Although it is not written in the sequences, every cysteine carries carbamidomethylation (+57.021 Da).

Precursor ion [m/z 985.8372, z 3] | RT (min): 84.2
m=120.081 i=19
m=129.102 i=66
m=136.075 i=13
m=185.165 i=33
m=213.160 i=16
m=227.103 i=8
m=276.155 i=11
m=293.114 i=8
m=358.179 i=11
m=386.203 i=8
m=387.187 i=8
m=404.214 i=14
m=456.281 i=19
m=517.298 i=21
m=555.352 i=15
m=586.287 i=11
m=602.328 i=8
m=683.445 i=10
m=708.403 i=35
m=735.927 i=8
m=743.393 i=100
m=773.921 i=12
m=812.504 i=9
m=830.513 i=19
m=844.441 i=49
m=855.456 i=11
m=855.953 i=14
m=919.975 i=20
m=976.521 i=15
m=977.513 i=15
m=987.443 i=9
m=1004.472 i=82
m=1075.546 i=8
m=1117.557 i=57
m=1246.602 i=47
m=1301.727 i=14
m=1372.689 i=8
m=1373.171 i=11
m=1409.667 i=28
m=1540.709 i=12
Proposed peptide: VLKDVKFPLM[Oxidation]LDMYELCTPELQEK, probability 99%
Modified residues: oxidation on M10
Formula: C133H215N29O40S3
Mass error: +1.8 ppm
Matched intensity: 92%
Measured neutral mass: 2954.490 Da
Stretches of unproven order: V1-L2, K3-D4, P8-D12, P19-E20, E23-K24
Annotation:
m=120.081 i=19 imm F
m=129.102 i=66 y_1-H2O
m=136.075 i=13 imm Y
m=185.165 i=33 a_2
m=213.160 i=16 b_2
m=227.103 i=8 int PE
m=276.155 i=11 y_2
m=293.114 i=8 int YE
m=358.179 i=11 int PLM[Oxidation]
m=386.203 i=8 y_3-H2O
m=387.187 i=8 y_3-NH3
m=404.214 i=14 y_3
m=456.281 i=19 b_4
m=517.298 i=21 y_4
m=555.352 i=15 b_5
m=586.287 i=11 int PLM[Oxidation]LD
m=602.328 i=8 ?
m=683.445 i=10 b_6
m=708.403 i=35 b_12^2
m=735.927 i=8 ?
m=743.393 i=100 y_6
m=773.921 i=12 b_13^2
m=812.504 i=9 b_7-H2O
m=830.513 i=19 b_7
m=844.441 i=49 y_7
m=855.456 i=11 b_14^2
m=855.953 i=14 b_14^2 isotope
m=919.975 i=20 b_15^2
m=976.521 i=15 b_16^2
m=977.513 i=15 ?
m=987.443 i=9 y_8-NH3
m=1004.472 i=82 y_8
m=1075.546 i=8 ?
m=1117.557 i=57 y_9
m=1246.602 i=47 y_10
m=1301.727 i=14 ?
m=1372.689 i=8 ?
m=1373.171 i=11 ?
m=1409.667 i=28 y_11
m=1540.709 i=12 y_12

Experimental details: The sample was obtained from Homo sapiens. Conditions of this sample: extract: whole proteome; method: triplex SILAC (light/medium/heavy), basic reversed-phase fractionation, Q Exactive; silac mix: light DMSO, medium lenalidomide 1 uM, heavy lenalidomide 10 uM; fraction: 05. Digestion: trypsin. Dissociation method: HCD.